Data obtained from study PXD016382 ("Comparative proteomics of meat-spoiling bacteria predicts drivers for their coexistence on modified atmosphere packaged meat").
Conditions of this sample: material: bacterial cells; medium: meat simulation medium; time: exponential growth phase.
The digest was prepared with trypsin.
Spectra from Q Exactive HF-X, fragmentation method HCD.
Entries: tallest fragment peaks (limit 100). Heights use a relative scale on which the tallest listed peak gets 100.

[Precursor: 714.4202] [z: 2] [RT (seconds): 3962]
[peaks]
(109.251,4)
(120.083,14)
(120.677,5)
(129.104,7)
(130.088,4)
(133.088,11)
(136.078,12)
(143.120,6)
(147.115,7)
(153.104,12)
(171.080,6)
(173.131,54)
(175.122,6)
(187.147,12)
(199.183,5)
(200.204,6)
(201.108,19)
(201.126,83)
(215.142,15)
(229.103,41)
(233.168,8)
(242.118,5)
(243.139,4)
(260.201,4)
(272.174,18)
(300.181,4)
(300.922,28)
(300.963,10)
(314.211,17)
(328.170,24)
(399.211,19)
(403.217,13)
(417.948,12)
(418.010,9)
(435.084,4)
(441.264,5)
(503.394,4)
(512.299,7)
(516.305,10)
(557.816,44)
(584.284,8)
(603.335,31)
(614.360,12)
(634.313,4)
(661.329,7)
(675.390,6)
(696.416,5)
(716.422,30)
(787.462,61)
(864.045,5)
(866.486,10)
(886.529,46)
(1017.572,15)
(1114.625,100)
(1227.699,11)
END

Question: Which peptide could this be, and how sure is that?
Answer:
1. SILPMVAISLMPR - 99%

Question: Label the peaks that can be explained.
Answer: y1 +R 175.122 | y2 +P 272.174 | y3 +M 403.217 | y4 +L 516.305 | y5 +S 603.335 | y6 +I 716.422 | y7 +A 787.462 | y8 +V 886.529 | y9 +M 1017.572 | y10 +P 1114.625 | y10²⁺ 557.816 | y11²⁺ +L 614.360 | b2 +SI 201.126 | b3 +L 314.211 | a2 173.131 | internal PM-CO 201.108 | internal PM 229.103 | internal PMV 328.170 | internal PMVA 399.211 | internal PMVAI 512.299

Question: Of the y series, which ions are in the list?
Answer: y1, y2, y3, y4, y5, y6, y7, y8, y9, y10 and y11.

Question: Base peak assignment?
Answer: m/z 1114.625 corresponds to y10, i.e. the last 10 residues (PMVAISLMPR), charge 1+.

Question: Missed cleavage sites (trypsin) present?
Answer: Zero.